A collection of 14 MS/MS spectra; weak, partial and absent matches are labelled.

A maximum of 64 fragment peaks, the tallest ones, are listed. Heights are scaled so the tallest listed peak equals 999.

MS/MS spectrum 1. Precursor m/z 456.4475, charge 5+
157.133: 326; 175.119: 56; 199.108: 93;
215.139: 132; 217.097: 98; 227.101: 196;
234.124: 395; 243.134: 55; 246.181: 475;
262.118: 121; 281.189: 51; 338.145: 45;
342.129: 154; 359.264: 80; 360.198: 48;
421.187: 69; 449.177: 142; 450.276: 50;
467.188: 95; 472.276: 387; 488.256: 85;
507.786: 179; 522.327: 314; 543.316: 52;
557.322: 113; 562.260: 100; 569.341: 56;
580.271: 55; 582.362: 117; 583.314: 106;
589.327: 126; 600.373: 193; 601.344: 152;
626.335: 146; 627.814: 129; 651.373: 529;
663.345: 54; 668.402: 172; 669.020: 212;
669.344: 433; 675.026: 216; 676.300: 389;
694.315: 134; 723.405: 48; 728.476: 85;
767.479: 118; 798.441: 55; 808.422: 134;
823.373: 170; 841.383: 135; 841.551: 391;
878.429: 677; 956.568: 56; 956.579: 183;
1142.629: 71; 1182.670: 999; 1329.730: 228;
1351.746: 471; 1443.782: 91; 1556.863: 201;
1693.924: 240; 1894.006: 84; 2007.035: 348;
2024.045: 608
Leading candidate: AAIEEAHLNFPEDLKKPEVK
Assignment confidence: 75%
Next best: none found
Matched peaks: y2 246.181; y7+++ 281.189; internal-EAH 338.145; internal-PED 342.129; internal-EEAH 467.188; y4 472.276; y9++ 543.316; y5-H2O 582.362; y5 600.373; y17+++ 675.026; y6 728.476; y7 841.551; y8 956.579; y10 1182.670; y11 1329.730; y12 1443.782; y13 1556.863; y14 1693.924; y16 1894.006

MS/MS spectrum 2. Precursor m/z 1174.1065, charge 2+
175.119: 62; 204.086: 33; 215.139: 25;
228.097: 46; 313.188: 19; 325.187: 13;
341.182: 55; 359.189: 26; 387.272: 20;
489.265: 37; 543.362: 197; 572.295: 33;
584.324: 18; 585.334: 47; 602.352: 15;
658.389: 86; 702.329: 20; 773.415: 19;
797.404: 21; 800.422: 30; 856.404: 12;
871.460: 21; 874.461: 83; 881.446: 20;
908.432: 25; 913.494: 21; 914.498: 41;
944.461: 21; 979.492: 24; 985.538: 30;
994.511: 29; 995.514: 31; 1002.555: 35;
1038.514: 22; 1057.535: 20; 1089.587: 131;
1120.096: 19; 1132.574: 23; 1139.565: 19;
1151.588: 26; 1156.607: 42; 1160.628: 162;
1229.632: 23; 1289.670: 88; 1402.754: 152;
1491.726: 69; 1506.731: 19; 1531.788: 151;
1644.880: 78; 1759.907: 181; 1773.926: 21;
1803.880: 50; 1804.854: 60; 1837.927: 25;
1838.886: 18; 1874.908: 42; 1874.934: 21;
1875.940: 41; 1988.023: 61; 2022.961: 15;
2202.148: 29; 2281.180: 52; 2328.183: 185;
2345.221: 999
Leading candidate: GSTILDDLELEASKTDDGVVIR at M+1
Assignment confidence: 99%
Next best: none found
Matched peaks: y1 175.119; internal-TI 215.139; b3-H2O 228.097; b4-H2O 341.182; b4 359.189; y3 387.272; y5 543.362; y6 658.389; b7 702.329; y7 773.415; b8-H2O 797.404; y16-H2O++ 871.460; y8 874.461; b9 944.461; y9-NH3 985.538; y18++ 994.511; y9 1002.555; b10 1057.535; y10 1089.587; y11 1160.628; y12 1289.670; y13 1402.754; y14 1531.788; y15 1644.880; y16 1759.907; y17 1874.934; y17 M+1 1875.940; y18 1988.023; y20 2202.148

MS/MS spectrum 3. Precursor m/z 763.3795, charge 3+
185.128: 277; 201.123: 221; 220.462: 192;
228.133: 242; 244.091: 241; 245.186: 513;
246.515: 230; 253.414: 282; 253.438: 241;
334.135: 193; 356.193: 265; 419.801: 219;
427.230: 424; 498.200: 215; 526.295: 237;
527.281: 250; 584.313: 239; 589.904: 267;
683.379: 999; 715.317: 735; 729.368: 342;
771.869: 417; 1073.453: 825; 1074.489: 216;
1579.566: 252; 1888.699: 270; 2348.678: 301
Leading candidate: ARVEQVC(cam)DDLDQLMGELALL
Assignment confidence: 90%
Next best: none found
Matched peaks: internal-LA 185.128; internal-QV 228.133; internal-DQ 244.091; y2 245.186; b5 584.313; b6 683.379; b12++ 715.317; b13++ 771.869; b9 1073.453

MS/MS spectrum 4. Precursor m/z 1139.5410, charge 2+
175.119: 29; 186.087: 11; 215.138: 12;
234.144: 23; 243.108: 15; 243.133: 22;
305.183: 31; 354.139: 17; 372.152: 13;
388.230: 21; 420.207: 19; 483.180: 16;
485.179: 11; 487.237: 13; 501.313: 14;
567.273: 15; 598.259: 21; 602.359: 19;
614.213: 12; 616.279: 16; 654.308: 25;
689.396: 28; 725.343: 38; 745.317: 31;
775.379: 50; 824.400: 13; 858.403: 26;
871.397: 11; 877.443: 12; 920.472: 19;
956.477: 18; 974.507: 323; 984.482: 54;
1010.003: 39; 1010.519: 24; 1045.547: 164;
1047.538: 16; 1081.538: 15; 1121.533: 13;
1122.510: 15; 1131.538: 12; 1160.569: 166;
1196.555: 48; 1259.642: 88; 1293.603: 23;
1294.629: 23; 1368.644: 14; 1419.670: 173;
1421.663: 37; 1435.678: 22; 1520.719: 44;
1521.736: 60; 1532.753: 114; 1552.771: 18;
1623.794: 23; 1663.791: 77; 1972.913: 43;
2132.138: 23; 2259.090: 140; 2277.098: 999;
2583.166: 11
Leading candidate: LEEGGQMLC(cam)VDAPGMSTLNVR at M+1
Assignment confidence: 99%
Next best: none found
Matched peaks: y1 175.119; a2 215.138; internal-GGQ 243.108; b2 243.133; internal-EGGQ 372.152; y3 388.230; y4 501.313; y5 602.359; y6 689.396; b7 745.317; b8 858.403; y9 974.507; y10 1045.547; y11 1160.569; y12 1259.642; y13 1419.670; y14 1532.753; y15 1663.791

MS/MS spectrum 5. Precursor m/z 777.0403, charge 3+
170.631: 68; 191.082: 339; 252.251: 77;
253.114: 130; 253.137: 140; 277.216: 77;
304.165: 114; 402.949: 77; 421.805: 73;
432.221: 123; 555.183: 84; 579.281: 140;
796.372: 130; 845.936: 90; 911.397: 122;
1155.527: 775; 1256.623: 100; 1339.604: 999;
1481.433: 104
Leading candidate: (carb)-FLQFASGPVPSPFDC(cam)YLANR
Assignment confidence: 40%
Next best: none found
Matched peaks: b1 191.082; b2 304.165; b3 432.221; b4 579.281; y6 796.372; y7 911.397; y9 1155.527; y11 1339.604

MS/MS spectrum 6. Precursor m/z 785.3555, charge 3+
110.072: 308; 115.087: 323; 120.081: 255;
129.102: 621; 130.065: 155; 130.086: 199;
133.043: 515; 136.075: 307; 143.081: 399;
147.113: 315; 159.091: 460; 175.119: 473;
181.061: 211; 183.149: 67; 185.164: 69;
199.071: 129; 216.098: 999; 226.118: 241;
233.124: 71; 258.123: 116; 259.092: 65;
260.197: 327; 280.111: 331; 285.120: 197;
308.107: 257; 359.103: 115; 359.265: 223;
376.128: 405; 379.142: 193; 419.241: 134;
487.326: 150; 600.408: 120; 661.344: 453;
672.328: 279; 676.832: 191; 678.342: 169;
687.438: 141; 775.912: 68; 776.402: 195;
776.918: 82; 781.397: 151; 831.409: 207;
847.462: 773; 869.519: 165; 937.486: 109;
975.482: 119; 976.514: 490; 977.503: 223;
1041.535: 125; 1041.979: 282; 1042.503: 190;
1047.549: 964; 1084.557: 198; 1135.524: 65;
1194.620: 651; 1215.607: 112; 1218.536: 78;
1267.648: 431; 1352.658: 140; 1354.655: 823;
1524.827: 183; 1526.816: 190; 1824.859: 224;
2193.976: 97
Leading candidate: KVC(cam)FHWTSGDC(cam)QWNQMIR at M+1
Assignment confidence: 90%
Next best: none found
Matched peaks: imm(H) 110.072; imm(F) 120.081; imm(C(cam)) 133.043; imm(W) 159.091; y1 175.119; y3 419.241; y5 661.344; b5 672.328; y7 975.482; b10 1218.536

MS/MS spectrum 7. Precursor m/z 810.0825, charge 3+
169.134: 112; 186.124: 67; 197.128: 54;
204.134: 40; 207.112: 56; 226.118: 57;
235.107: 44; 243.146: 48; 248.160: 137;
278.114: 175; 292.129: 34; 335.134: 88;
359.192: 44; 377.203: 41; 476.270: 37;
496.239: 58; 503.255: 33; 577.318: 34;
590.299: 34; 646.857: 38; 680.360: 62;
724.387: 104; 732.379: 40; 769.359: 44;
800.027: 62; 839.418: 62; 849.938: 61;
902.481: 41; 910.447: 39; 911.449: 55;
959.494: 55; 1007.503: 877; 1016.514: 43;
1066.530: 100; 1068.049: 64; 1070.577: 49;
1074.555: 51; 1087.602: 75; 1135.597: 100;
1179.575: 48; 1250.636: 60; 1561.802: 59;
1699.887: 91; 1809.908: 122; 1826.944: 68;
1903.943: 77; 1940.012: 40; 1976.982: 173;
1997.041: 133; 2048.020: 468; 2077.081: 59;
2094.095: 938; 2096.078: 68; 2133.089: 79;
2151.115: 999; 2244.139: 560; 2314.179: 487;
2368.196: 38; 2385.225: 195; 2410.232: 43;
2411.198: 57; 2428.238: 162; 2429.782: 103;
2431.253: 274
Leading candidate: (carb)-AYGPGLQHAQLNKPADFTVETK
Assignment confidence: 85%
Next best: none found
Matched peaks: internal-NK 243.146; y2 248.160; b2 278.114; b3 335.134; y3-H2O 359.192; y3 377.203; y4 476.270; y5 577.318; b11++ 590.299; y6 724.387; y7 839.418; y15++ 849.938; y8 910.447; y9 1007.503; y10 1135.597; y16-NH3 1809.908; y16 1826.944; y17 1940.012; y18 1997.041; y19-NH3 2077.081; y19 2094.095; y20-H2O 2133.089; y20 2151.115; y21 2314.179

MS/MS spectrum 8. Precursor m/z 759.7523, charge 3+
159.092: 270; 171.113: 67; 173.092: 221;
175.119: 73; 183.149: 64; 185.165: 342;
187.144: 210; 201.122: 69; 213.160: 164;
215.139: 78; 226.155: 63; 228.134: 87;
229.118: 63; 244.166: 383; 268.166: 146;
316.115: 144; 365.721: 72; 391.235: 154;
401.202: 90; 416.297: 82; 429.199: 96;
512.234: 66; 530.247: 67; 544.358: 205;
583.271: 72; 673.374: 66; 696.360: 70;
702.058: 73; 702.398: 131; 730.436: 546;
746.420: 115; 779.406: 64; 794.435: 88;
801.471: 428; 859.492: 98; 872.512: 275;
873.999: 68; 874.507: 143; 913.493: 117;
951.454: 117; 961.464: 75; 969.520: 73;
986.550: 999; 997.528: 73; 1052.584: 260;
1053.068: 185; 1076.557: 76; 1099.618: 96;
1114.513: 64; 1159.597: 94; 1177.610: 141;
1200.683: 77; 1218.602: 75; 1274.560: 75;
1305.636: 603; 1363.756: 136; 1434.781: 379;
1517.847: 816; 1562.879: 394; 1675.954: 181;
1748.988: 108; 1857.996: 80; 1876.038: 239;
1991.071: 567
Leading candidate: ATLDEALKAYTINAAWQLRK at M+1
Assignment confidence: 99%
Next best: none found
Matched peaks: imm(W) 159.092; b2 173.092; internal-TL-CO 187.144; internal-LD-CO 201.122; internal-TL 215.139; internal-IN 228.134; internal-LD 229.118; b3-H2O 268.166; internal-DEA 316.115; y5++ 365.721; b4 401.202; y3 416.297; internal-LDEA 429.199; b5-H2O 512.234; b5 530.247; y4 544.358; b6-H2O 583.271; y11-H2O++ 673.374; b7-H2O 696.360; y18+++ 702.058; y18+++ M+1 702.398; y5 730.436; y6 801.471; y7 872.512; y15++ 873.999; y15++ M+1 874.507; b9 913.493; y8-NH3 969.520; y8 986.550; y18++ 1052.584; b10 1076.557; b11-H2O 1159.597; b11 1177.610; y10 1200.683; y11 1363.756; y12 1434.781; y13 1562.879; y14 1675.954; y16 1876.038; y17 1991.071

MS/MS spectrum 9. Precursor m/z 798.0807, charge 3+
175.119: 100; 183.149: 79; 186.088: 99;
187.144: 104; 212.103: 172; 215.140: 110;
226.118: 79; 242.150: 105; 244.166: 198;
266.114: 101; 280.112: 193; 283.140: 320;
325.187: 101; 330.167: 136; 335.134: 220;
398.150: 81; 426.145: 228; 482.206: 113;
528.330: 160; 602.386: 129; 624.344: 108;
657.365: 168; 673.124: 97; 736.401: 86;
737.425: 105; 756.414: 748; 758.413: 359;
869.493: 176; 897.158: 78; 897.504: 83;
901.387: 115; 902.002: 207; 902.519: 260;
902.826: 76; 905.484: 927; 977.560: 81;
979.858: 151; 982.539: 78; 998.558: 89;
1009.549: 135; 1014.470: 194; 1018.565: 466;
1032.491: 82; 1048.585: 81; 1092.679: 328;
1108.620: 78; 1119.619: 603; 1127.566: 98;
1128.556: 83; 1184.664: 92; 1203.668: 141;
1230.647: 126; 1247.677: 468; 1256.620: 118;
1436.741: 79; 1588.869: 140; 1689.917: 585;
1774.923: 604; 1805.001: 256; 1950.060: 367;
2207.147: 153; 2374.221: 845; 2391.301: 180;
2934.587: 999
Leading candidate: QGPC(cam)FLTDLIQTIFTEQRPK
Assignment confidence: 75%
Next best: none found
Matched peaks: b2 186.088; internal-LT-CO 187.144; internal-LT 215.140; internal-IQ 242.150; y2 244.166; b3-NH3 266.114; b3 283.140; internal-LTD 330.167; b4-NH3 426.145; y4 528.330; y10++ 624.344; y5 657.365; y12++ 737.425; y6 758.413; b8-H2O 901.387; y15++ 902.002; y7 905.484; b9-H2O 1014.470; y8 1018.565; b9 1032.491; y9 1119.619; b10-H2O 1127.566; b10-NH3 1128.556; y10-NH3 1230.647; y10 1247.677; y13 1588.869; y14 1689.917; y16 1950.060; y18 2207.147

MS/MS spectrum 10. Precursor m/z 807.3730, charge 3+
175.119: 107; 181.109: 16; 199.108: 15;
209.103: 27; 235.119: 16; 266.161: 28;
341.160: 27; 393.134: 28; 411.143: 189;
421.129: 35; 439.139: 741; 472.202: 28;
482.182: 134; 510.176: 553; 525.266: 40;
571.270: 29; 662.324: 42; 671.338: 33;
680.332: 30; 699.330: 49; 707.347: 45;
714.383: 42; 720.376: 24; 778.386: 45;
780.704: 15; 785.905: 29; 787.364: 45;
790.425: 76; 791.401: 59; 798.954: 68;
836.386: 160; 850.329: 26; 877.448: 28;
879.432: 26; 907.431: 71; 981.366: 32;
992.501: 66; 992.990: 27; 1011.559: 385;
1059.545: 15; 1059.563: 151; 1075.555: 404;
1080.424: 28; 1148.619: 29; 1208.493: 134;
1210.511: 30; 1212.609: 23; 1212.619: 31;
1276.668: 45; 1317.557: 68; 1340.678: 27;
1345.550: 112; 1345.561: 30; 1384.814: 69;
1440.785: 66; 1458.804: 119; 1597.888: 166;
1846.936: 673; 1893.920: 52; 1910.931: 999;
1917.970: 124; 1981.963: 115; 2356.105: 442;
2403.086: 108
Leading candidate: C(pyrocam)GTHAPGWMVGAHPTVAQGM(ox)VTR
Assignment confidence: 70%
Next best: none found
Matched peaks: y1 175.119; internal-HA-CO 181.109; internal-PT 199.108; internal-HA 209.103; internal-HP 235.119; internal-PGW 341.160; a4 411.143; b4-H2O 421.129; b4 439.139; internal-PGWM 472.202; b9-H2O++ 482.182; b5 510.176; internal-PGWMV 571.270; y13-NH3++ 662.324; y6 707.347; y7-CH4SO 714.383; y14++ 720.376; y7 778.386; y15++ 785.905; b8 850.329; y8 877.448; y17++ 907.431; b9 981.366; y10-CH4SO 1011.559; y10 1075.555; b10 1080.424; y11-CH4SO 1148.619; b12 1208.493; y11 1212.619; y13-CH4SO 1276.668; a13 1317.557; y13 1340.678; b13 1345.561; y18-CH4SO 1846.936; y18-NH3 1893.920; y18 1910.931; y19-CH4SO 1917.970; y19 1981.963

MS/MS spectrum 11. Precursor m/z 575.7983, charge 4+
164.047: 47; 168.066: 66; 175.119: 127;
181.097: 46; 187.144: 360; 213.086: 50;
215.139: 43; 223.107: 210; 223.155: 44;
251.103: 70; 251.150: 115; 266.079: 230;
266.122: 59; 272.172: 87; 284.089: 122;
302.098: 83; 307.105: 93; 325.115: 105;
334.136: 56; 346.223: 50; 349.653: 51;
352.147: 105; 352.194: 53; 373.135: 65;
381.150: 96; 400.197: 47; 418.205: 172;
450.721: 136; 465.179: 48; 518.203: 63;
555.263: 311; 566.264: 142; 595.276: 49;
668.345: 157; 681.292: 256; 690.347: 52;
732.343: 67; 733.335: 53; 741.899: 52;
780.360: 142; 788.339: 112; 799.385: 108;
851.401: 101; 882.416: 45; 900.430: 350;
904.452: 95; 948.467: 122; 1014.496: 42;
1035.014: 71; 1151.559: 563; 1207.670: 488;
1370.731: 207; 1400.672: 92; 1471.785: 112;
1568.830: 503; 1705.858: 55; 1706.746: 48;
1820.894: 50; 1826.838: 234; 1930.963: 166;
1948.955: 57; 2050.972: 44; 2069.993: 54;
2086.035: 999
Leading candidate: TIHQDHPTYPGHARPFANIK
Assignment confidence: 85%
Next best: none found
Matched peaks: a2 187.144; b2 215.139; internal-GHA 266.122; b3 352.194; internal-HQD 381.150; b5 595.276; b6 732.343; y18-NH3++ 1035.014; y11 1207.670; y12 1370.731; y13 1471.785; y14 1568.830; y16 1820.894; y17-H2O 1930.963; y17 1948.955; y18 2086.035

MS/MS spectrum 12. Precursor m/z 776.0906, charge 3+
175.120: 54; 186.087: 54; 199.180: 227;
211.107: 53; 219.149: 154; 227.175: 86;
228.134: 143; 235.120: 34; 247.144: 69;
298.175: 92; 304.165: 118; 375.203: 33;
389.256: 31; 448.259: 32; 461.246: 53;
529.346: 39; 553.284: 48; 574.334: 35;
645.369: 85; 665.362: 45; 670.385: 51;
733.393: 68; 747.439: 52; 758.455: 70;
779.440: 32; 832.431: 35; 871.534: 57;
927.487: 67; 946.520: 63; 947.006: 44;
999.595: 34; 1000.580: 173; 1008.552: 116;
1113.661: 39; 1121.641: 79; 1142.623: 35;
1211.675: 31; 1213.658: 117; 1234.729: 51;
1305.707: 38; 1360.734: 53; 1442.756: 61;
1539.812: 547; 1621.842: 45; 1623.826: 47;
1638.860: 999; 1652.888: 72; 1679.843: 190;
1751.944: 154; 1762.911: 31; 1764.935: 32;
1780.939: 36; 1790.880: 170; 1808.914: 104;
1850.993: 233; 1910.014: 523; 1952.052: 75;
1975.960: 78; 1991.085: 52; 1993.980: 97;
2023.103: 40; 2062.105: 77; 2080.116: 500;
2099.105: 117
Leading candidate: FVGLGTLPMQAPDLALEELRR
Assignment confidence: 90%
Next best: none found
Matched peaks: y1 175.120; a2 219.149; internal-GLG 228.134; b2 247.144; b3 304.165; b7-H2O 670.385; y17-NH3++ 947.006; y8 999.595; y10 1211.675; y14-NH3 1621.842; y14 1638.860; y15 1751.944; y17 1910.014; y18 2023.103; y19-H2O 2062.105; y19 2080.116

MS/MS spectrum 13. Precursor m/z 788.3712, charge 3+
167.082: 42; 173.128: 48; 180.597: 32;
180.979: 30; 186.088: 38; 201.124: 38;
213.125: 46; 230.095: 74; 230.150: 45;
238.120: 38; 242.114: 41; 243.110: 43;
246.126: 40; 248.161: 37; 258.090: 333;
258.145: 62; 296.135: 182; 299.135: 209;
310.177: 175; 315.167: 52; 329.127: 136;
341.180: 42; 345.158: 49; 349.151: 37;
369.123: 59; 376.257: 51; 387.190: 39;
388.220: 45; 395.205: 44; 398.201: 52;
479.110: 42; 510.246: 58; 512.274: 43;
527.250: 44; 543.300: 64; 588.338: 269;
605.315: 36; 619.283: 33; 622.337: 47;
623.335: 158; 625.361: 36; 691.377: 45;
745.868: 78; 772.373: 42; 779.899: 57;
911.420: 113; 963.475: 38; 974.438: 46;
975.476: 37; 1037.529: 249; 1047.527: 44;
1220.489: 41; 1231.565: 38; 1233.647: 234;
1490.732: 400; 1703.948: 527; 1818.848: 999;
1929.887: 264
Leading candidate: SATGVEPC(cam)APC(cam)PVGTYQPDKTK
Assignment confidence: 90%
Next best: none found
Matched peaks: internal-PC(cam)-CO 230.095; y2-H2O 230.150; b3-H2O 242.114; y2 248.161; internal-PC(cam) 258.090; internal-TGV 258.145; b4-H2O 299.135; internal-PC(cam)A 329.127; internal-PDK 341.180; y3 376.257; internal-TGVE 387.190; b5-H2O 398.201; b6-H2O 527.250; y5 588.338; y13++ 745.868; y14-H2O++ 772.373; y8-NH3 963.475; y17++ 974.438; y9 1037.529; y11 1233.647; y13 1490.732; y16 1818.848; y17-H2O 1929.887

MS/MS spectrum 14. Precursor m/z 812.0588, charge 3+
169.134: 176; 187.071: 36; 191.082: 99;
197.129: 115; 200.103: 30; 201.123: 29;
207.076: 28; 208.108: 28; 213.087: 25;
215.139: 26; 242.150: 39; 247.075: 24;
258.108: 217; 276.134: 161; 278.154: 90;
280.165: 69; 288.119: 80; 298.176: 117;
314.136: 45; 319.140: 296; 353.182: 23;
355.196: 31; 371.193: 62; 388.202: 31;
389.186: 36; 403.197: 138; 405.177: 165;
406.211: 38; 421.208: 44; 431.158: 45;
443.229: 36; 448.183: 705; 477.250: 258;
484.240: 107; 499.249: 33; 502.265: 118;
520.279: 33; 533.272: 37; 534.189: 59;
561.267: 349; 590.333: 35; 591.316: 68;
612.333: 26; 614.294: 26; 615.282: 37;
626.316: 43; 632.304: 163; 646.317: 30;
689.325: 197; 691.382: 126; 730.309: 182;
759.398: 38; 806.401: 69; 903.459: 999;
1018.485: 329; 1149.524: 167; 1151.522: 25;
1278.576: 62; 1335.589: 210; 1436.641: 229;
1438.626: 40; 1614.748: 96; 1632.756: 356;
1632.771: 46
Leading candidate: (carb)-FQEIAGLPVTGEMDPDTIAQMK
Assignment confidence: 90%
Next best: none found
Matched peaks: internal-PV-CO 169.134; internal-GE 187.071; b1 191.082; internal-PV 197.129; internal-AQ 200.103; internal-VT 201.123; internal-DP 213.087; internal-TI 215.139; internal-IAG 242.150; internal-MD 247.075; internal-QE 258.108; y2 278.154; internal-PVT-H2O 280.165; internal-TGE 288.119; internal-PVT 298.176; internal-PDT 314.136; b2 319.140; internal-QEI-H2O 353.182; internal-PVTG 355.196; internal-QEI 371.193; y3-H2O 388.202; y3-NH3 389.186; y3 406.211; b3-NH3 431.158; y8-H2O++ 443.229; b3 448.183; y4 477.250; internal-PVTGE 484.240; a4 533.272; b4 561.267; y5 590.333; b5-H2O 614.294; b5-NH3 615.282; internal-PDTIAQ 626.316; b5 632.304; b6 689.325; y6 691.382; y7 806.401; y8 903.459; y9 1018.485; y10 1149.524; y11 1278.576; y12 1335.589; y13 1436.641; y15-H2O 1614.748; y15 1632.756

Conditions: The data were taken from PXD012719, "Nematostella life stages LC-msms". The sample is from Nematostella vectensis. Digestion enzyme: trypsin. Instrument | Q Exactive. Fragments with a clear isotope pattern were recalculated as singly charged ions.